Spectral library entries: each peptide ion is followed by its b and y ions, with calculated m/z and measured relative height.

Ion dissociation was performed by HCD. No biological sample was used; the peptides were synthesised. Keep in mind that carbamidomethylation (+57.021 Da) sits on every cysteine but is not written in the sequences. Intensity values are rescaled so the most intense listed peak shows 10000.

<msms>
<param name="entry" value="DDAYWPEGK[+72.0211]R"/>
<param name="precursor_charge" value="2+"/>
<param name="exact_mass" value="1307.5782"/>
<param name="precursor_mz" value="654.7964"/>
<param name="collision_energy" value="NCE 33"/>
<peak_list>
  <Peak mz="658.352" intensity="10000" assignment="y(5)"/>
  <Peak mz="302.098" intensity="4038" assignment="b(3)"/>
  <Peak mz="844.431" intensity="3723" assignment="y(6)"/>
  <Peak mz="175.119" intensity="2834" assignment="y(1)"/>
  <Peak mz="231.061" intensity="2432" assignment="b(2)"/>
  <Peak mz="432.257" intensity="1091" assignment="y(3)"/>
  <Peak mz="1007.495" intensity="629" assignment="y(7)"/>
  <Peak mz="561.299" intensity="543" assignment="y(4)"/>
  <Peak mz="465.162" intensity="531" assignment="b(4)"/>
  <Peak mz="329.680" intensity="446" assignment="y(5)(2+)"/>
  <Peak mz="651.241" intensity="346" assignment="b(5)"/>
  <Peak mz="1078.532" intensity="342" assignment="y(8)"/>
  <Peak mz="748.294" intensity="259" assignment="b(6)"/>
</peak_list>
</msms>

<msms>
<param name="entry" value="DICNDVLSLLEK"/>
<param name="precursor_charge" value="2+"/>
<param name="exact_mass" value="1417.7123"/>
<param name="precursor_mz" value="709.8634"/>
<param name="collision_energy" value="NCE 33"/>
<peak_list>
  <Peak mz="702.440" intensity="10000" assignment="y(6)"/>
  <Peak mz="589.356" intensity="7998" assignment="y(5)"/>
  <Peak mz="1190.609" intensity="6455" assignment="y(10)"/>
  <Peak mz="1030.578" intensity="6128" assignment="y(9)"/>
  <Peak mz="916.535" intensity="4873" assignment="y(8)"/>
  <Peak mz="389.239" intensity="4421" assignment="y(3)"/>
  <Peak mz="801.508" intensity="4309" assignment="y(7)"/>
  <Peak mz="276.155" intensity="3508" assignment="y(2)"/>
  <Peak mz="229.118" intensity="3218" assignment="b(2)"/>
  <Peak mz="502.324" intensity="2944" assignment="y(4)"/>
  <Peak mz="147.113" intensity="2915" assignment="y(1)"/>
  <Peak mz="389.149" intensity="1425" assignment="b(3)"/>
  <Peak mz="618.219" intensity="986" assignment="b(5)"/>
  <Peak mz="595.808" intensity="880" assignment="y(10)(2+)"/>
  <Peak mz="503.192" intensity="452" assignment="b(4)"/>
  <Peak mz="717.287" intensity="400" assignment="b(6)"/>
</peak_list>
</msms>

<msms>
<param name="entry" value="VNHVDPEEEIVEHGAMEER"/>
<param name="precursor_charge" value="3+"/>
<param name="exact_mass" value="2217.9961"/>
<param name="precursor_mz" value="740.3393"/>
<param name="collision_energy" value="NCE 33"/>
<peak_list>
  <Peak mz="692.303" intensity="10000" assignment="y(6)"/>
  <Peak mz="351.178" intensity="9521" assignment="b(3)"/>
  <Peak mz="827.872" intensity="9023" assignment="y(14)(2+)"/>
  <Peak mz="958.405" intensity="7925" assignment="y(8)"/>
  <Peak mz="829.362" intensity="7866" assignment="y(7)"/>
  <Peak mz="1057.473" intensity="7256" assignment="y(9)"/>
  <Peak mz="828.387" intensity="7056" assignment="b(15)(2+)"/>
  <Peak mz="885.386" intensity="4758" assignment="y(15)(2+)"/>
  <Peak mz="304.162" intensity="4470" assignment="y(2)"/>
  <Peak mz="415.185" intensity="4431" assignment="y(7)(2+)"/>
  <Peak mz="1049.453" intensity="3391" assignment="b(9)"/>
  <Peak mz="175.119" intensity="3120" assignment="y(1)"/>
  <Peak mz="565.273" intensity="2346" assignment="b(5)"/>
  <Peak mz="450.246" intensity="2130" assignment="b(4)"/>
  <Peak mz="1003.450" intensity="1857" assignment="y(17)(2+)"/>
  <Peak mz="529.240" intensity="1821" assignment="y(9)(2+)"/>
  <Peak mz="1162.537" intensity="1653" assignment="b(10)"/>
  <Peak mz="934.920" intensity="1604" assignment="y(16)(2+)"/>
  <Peak mz="635.282" intensity="1580" assignment="y(5)"/>
  <Peak mz="1170.557" intensity="1530" assignment="y(10)"/>
  <Peak mz="1299.600" intensity="1429" assignment="y(11)"/>
  <Peak mz="714.825" intensity="1301" assignment="y(12)(2+)"/>
  <Peak mz="920.411" intensity="1290" assignment="b(8)"/>
  <Peak mz="585.782" intensity="1227" assignment="y(10)(2+)"/>
  <Peak mz="564.245" intensity="1001" assignment="y(4)"/>
  <Peak mz="525.230" intensity="940" assignment="b(9)(2+)"/>
  <Peak mz="1428.642" intensity="822" assignment="y(12)"/>
  <Peak mz="1390.649" intensity="750" assignment="b(12)"/>
  <Peak mz="479.706" intensity="712" assignment="y(8)(2+)"/>
  <Peak mz="1261.606" intensity="671" assignment="b(11)"/>
  <Peak mz="214.119" intensity="654" assignment="b(2)"/>
  <Peak mz="1654.738" intensity="644" assignment="y(14)"/>
  <Peak mz="791.368" intensity="592" assignment="b(7)"/>
  <Peak mz="1655.766" intensity="586" assignment="b(15)"/>
  <Peak mz="460.709" intensity="572" assignment="b(8)(2+)"/>
</peak_list>
</msms>

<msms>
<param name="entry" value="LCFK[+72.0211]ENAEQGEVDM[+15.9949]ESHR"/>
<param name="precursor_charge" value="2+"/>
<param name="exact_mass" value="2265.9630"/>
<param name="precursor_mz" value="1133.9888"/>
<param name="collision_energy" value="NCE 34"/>
<peak_list>
  <Peak mz="175.119" intensity="10000" assignment="y(1)"/>
  <Peak mz="399.210" intensity="7168" assignment="y(3)"/>
  <Peak mz="675.288" intensity="4089" assignment="y(5)"/>
  <Peak mz="312.178" intensity="2397" assignment="y(2)"/>
</peak_list>
</msms>

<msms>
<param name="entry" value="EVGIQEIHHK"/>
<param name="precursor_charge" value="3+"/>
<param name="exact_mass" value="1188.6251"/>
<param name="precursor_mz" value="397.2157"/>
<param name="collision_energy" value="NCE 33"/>
<peak_list>
  <Peak mz="284.172" intensity="10000" assignment="y(2)"/>
  <Peak mz="147.113" intensity="5977" assignment="y(1)"/>
  <Peak mz="421.231" intensity="5771" assignment="y(3)"/>
  <Peak mz="791.416" intensity="4216" assignment="y(6)"/>
  <Peak mz="663.357" intensity="3193" assignment="y(5)"/>
  <Peak mz="534.315" intensity="2534" assignment="y(4)"/>
  <Peak mz="481.264" intensity="1219" assignment="y(8)(2+)"/>
  <Peak mz="396.212" intensity="1009" assignment="y(6)(2+)"/>
  <Peak mz="229.118" intensity="898" assignment="b(2)"/>
  <Peak mz="211.119" intensity="662" assignment="y(3)(2+)"/>
  <Peak mz="267.661" intensity="613" assignment="y(4)(2+)"/>
</peak_list>
</msms>

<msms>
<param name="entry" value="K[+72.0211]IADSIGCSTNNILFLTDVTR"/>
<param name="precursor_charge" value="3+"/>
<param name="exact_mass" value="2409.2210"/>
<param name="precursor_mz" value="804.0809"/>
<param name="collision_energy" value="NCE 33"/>
<peak_list>
  <Peak mz="964.546" intensity="10000" assignment="y(8)"/>
  <Peak mz="851.462" intensity="6934" assignment="y(7)"/>
  <Peak mz="175.119" intensity="3076" assignment="y(1)"/>
  <Peak mz="704.394" intensity="2910" assignment="y(6)"/>
  <Peak mz="314.207" intensity="2737" assignment="b(2)"/>
  <Peak mz="591.310" intensity="2729" assignment="y(5)"/>
  <Peak mz="375.235" intensity="1812" assignment="y(3)"/>
  <Peak mz="385.245" intensity="1338" assignment="b(3)"/>
  <Peak mz="1077.630" intensity="1302" assignment="y(9)"/>
  <Peak mz="500.271" intensity="1136" assignment="b(4)"/>
  <Peak mz="587.304" intensity="909" assignment="b(5)"/>
  <Peak mz="490.262" intensity="842" assignment="y(4)"/>
  <Peak mz="1049.018" intensity="630" assignment="y(19)(2+)"/>
  <Peak mz="1191.673" intensity="559" assignment="y(10)"/>
  <Peak mz="700.388" intensity="437" assignment="b(6)"/>
  <Peak mz="276.167" intensity="385" assignment="y(2)"/>
</peak_list>
</msms>

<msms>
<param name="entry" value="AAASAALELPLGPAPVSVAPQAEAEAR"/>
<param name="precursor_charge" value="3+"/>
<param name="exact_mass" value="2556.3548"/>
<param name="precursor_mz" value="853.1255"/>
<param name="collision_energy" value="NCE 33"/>
<peak_list>
  <Peak mz="871.427" intensity="10000" assignment="y(8)"/>
  <Peak mz="942.464" intensity="4033" assignment="y(9)"/>
  <Peak mz="1324.686" intensity="3176" assignment="y(13)"/>
  <Peak mz="175.119" intensity="2651" assignment="y(1)"/>
  <Peak mz="1128.564" intensity="2515" assignment="y(11)"/>
  <Peak mz="798.436" intensity="2003" assignment="b(9)"/>
  <Peak mz="1041.532" intensity="2000" assignment="y(10)"/>
  <Peak mz="436.217" intensity="1765" assignment="y(8)(2+)"/>
  <Peak mz="685.352" intensity="1495" assignment="b(8)"/>
  <Peak mz="246.156" intensity="1088" assignment="y(2)"/>
  <Peak mz="646.315" intensity="1067" assignment="y(6)"/>
  <Peak mz="556.309" intensity="1063" assignment="b(7)"/>
  <Peak mz="880.471" intensity="1050" assignment="y(18)(2+)"/>
  <Peak mz="443.225" intensity="1044" assignment="b(6)"/>
  <Peak mz="372.188" intensity="947" assignment="b(5)"/>
  <Peak mz="774.374" intensity="892" assignment="y(7)"/>
  <Peak mz="446.236" intensity="770" assignment="y(4)"/>
  <Peak mz="301.151" intensity="715" assignment="b(4)"/>
  <Peak mz="214.119" intensity="557" assignment="b(3)"/>
  <Peak mz="575.278" intensity="497" assignment="y(5)"/>
  <Peak mz="614.320" intensity="459" assignment="y(12)(2+)"/>
  <Peak mz="1129.113" intensity="454" assignment="y(23)(2+)"/>
  <Peak mz="1492.775" intensity="401" assignment="y(15)"/>
  <Peak mz="1233.684" intensity="391" assignment="b(14)"/>
  <Peak mz="937.013" intensity="353" assignment="y(19)(2+)"/>
  <Peak mz="143.081" intensity="351" assignment="b(2)"/>
  <Peak mz="564.786" intensity="333" assignment="y(11)(2+)"/>
</peak_list>
</msms>

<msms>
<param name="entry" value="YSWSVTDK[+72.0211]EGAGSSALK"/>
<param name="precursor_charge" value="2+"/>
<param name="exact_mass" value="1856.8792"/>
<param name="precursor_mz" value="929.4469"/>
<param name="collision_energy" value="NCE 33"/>
<peak_list>
  <Peak mz="690.378" intensity="10000" assignment="y(8)"/>
  <Peak mz="418.266" intensity="8350" assignment="y(4)"/>
  <Peak mz="1235.611" intensity="5112" assignment="y(12)"/>
  <Peak mz="147.113" intensity="4729" assignment="y(1)"/>
  <Peak mz="613.272" intensity="2729" assignment="b(10)(2+)"/>
  <Peak mz="1019.537" intensity="2681" assignment="y(10)"/>
  <Peak mz="819.421" intensity="2333" assignment="y(9)"/>
  <Peak mz="251.103" intensity="2004" assignment="b(2)"/>
  <Peak mz="260.197" intensity="1815" assignment="y(2)"/>
  <Peak mz="1421.712" intensity="1659" assignment="y(14)"/>
  <Peak mz="437.182" intensity="1296" assignment="b(3)"/>
  <Peak mz="1134.564" intensity="1105" assignment="y(11)"/>
  <Peak mz="562.320" intensity="1044" assignment="y(6)"/>
  <Peak mz="1225.537" intensity="1027" assignment="b(10)"/>
  <Peak mz="331.234" intensity="1025" assignment="y(3)"/>
  <Peak mz="1440.628" intensity="809" assignment="b(13)"/>
</peak_list>
</msms>

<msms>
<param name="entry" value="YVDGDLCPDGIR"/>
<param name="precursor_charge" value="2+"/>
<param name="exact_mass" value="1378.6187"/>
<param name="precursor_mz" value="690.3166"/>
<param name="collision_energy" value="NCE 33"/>
<peak_list>
  <Peak mz="1117.494" intensity="10000" assignment="y(10)"/>
  <Peak mz="345.224" intensity="3894" assignment="y(3)"/>
  <Peak mz="557.304" intensity="3540" assignment="y(5)"/>
  <Peak mz="830.419" intensity="3047" assignment="y(7)"/>
  <Peak mz="1002.467" intensity="3000" assignment="y(9)"/>
  <Peak mz="717.335" intensity="2507" assignment="y(6)"/>
  <Peak mz="175.119" intensity="2410" assignment="y(1)"/>
  <Peak mz="263.139" intensity="1703" assignment="b(2)"/>
  <Peak mz="1216.563" intensity="850" assignment="y(11)"/>
  <Peak mz="945.446" intensity="820" assignment="y(8)"/>
  <Peak mz="378.166" intensity="401" assignment="b(3)"/>
  <Peak mz="550.214" intensity="290" assignment="b(5)"/>
  <Peak mz="460.251" intensity="204" assignment="y(4)"/>
  <Peak mz="288.203" intensity="198" assignment="y(2)"/>
  <Peak mz="359.171" intensity="117" assignment="y(6)(2+)"/>
</peak_list>
</msms>

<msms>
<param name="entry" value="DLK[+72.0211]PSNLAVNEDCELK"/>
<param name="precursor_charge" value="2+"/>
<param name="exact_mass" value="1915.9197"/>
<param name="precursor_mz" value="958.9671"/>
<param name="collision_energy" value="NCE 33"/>
<peak_list>
  <Peak mz="429.234" intensity="10000" assignment="b(3)"/>
  <Peak mz="1528.695" intensity="1984" assignment="b(13)"/>
  <Peak mz="229.118" intensity="1981" assignment="b(2)"/>
  <Peak mz="389.239" intensity="1774" assignment="y(3)"/>
  <Peak mz="260.197" intensity="1737" assignment="y(2)"/>
  <Peak mz="147.113" intensity="1243" assignment="y(1)"/>
  <Peak mz="764.851" intensity="537" assignment="b(13)(2+)"/>
  <Peak mz="456.245" intensity="391" assignment="b(8)(2+)"/>
</peak_list>
</msms>

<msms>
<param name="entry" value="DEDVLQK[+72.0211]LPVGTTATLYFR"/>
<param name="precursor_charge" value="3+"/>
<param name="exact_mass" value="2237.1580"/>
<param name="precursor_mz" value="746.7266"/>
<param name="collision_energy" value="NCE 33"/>
<peak_list>
  <Peak mz="1225.658" intensity="10000" assignment="y(11)"/>
  <Peak mz="1029.536" intensity="9087" assignment="y(9)"/>
  <Peak mz="175.119" intensity="8921" assignment="y(1)"/>
  <Peak mz="360.104" intensity="7251" assignment="b(3)"/>
  <Peak mz="699.382" intensity="4119" assignment="y(5)"/>
  <Peak mz="245.077" intensity="3928" assignment="b(2)"/>
  <Peak mz="459.172" intensity="3469" assignment="b(4)"/>
  <Peak mz="770.420" intensity="3142" assignment="y(6)"/>
  <Peak mz="871.467" intensity="3105" assignment="y(7)"/>
  <Peak mz="900.431" intensity="2330" assignment="b(7)"/>
  <Peak mz="700.315" intensity="1855" assignment="b(6)"/>
  <Peak mz="1128.605" intensity="1473" assignment="y(10)"/>
  <Peak mz="243.129" intensity="1453" assignment="y(3)(2+)"/>
  <Peak mz="485.251" intensity="1385" assignment="y(3)"/>
  <Peak mz="572.256" intensity="1255" assignment="b(5)"/>
  <Peak mz="598.335" intensity="1243" assignment="y(4)"/>
  <Peak mz="1013.515" intensity="1198" assignment="b(8)"/>
  <Peak mz="1338.742" intensity="1190" assignment="y(12)"/>
  <Peak mz="613.332" intensity="1164" assignment="y(11)(2+)"/>
</peak_list>
</msms>

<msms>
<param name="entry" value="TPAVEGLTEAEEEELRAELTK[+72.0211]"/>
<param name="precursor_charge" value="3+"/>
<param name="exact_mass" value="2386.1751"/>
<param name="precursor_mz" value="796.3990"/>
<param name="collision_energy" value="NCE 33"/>
<peak_list>
  <Peak mz="1031.573" intensity="10000" assignment="y(8)"/>
  <Peak mz="945.471" intensity="8877" assignment="y(16)(2+)"/>
  <Peak mz="270.145" intensity="8730" assignment="b(3)"/>
  <Peak mz="199.108" intensity="7290" assignment="b(2)"/>
  <Peak mz="110.071" intensity="5601" assignment="y(1)(2+)"/>
  <Peak mz="1009.992" intensity="5430" assignment="y(17)(2+)"/>
  <Peak mz="1059.526" intensity="4697" assignment="y(18)(2+)"/>
  <Peak mz="860.418" intensity="4321" assignment="y(14)(2+)"/>
  <Peak mz="369.213" intensity="2974" assignment="b(4)"/>
  <Peak mz="516.290" intensity="2852" assignment="y(8)(2+)"/>
  <Peak mz="1418.701" intensity="2808" assignment="y(11)"/>
  <Peak mz="916.960" intensity="2000" assignment="y(15)(2+)"/>
  <Peak mz="1095.045" intensity="1937" assignment="y(19)(2+)"/>
  <Peak mz="809.894" intensity="1746" assignment="y(13)(2+)"/>
  <Peak mz="1719.828" intensity="1687" assignment="y(14)"/>
  <Peak mz="709.854" intensity="1418" assignment="y(11)(2+)"/>
  <Peak mz="1143.571" intensity="1346" assignment="y(20)(2+)"/>
  <Peak mz="498.256" intensity="1322" assignment="b(5)"/>
  <Peak mz="217.136" intensity="961" assignment="y(3)(2+)"/>
</peak_list>
</msms>

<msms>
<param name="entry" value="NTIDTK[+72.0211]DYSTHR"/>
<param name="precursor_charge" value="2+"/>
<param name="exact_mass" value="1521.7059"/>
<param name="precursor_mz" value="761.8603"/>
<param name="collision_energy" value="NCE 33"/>
<peak_list>
  <Peak mz="216.098" intensity="10000" assignment="b(2)"/>
  <Peak mz="1194.539" intensity="6089" assignment="y(9)"/>
  <Peak mz="175.119" intensity="5864" assignment="y(1)"/>
  <Peak mz="663.321" intensity="5640" assignment="y(5)"/>
  <Peak mz="778.348" intensity="5342" assignment="y(6)"/>
  <Peak mz="1079.512" intensity="3875" assignment="y(8)"/>
  <Peak mz="500.258" intensity="3164" assignment="y(4)"/>
  <Peak mz="312.178" intensity="2537" assignment="y(2)"/>
  <Peak mz="978.464" intensity="2479" assignment="y(7)"/>
  <Peak mz="329.182" intensity="2329" assignment="b(3)"/>
  <Peak mz="413.226" intensity="1893" assignment="y(3)"/>
  <Peak mz="1307.623" intensity="1753" assignment="y(10)"/>
  <Peak mz="444.209" intensity="737" assignment="b(4)"/>
</peak_list>
</msms>